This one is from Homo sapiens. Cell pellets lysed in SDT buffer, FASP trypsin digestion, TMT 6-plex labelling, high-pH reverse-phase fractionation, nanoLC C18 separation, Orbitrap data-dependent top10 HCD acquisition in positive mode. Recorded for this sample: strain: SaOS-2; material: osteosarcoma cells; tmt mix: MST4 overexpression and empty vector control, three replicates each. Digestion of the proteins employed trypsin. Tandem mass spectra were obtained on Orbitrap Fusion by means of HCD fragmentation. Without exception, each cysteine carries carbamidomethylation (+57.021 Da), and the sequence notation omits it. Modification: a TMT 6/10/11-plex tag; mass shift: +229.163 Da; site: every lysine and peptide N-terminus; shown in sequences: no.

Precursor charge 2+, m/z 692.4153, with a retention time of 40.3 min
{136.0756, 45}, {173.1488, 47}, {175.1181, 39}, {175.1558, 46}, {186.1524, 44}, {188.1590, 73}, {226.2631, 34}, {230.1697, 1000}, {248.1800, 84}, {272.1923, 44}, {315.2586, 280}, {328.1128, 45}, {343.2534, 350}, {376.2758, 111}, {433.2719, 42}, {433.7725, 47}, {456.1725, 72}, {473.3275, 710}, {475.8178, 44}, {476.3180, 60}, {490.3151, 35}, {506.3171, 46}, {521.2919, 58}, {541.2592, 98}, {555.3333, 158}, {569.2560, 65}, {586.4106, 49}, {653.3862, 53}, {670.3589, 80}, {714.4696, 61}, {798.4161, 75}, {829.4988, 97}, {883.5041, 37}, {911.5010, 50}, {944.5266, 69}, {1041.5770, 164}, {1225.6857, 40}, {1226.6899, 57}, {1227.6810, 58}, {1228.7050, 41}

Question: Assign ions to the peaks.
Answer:
* 376.2758 = y1 +K
* 473.3275 = y2 +P
* 586.4106 = y3 +I
* 714.4696 = y4 +Q
* 829.4988 = y5 +D
* 944.5266 = y6 +D
* 1041.5770 = y7 +P
* 521.2919 = y7²⁺
* 343.2534 = b1 +L
* 555.3333 = b3 +PD
* 670.3589 = b4 +D
* 798.4161 = b5 +Q
* 911.5010 = b6 +I
* 315.2586 = a1
* 883.5041 = a6
* 328.1128 = internal PDD
* 456.1725 = internal PDDQ
* 569.2560 = internal PDDQI
* 230.1697 = intact tag

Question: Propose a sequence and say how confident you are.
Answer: LPDDQIPK
Match probability: 99%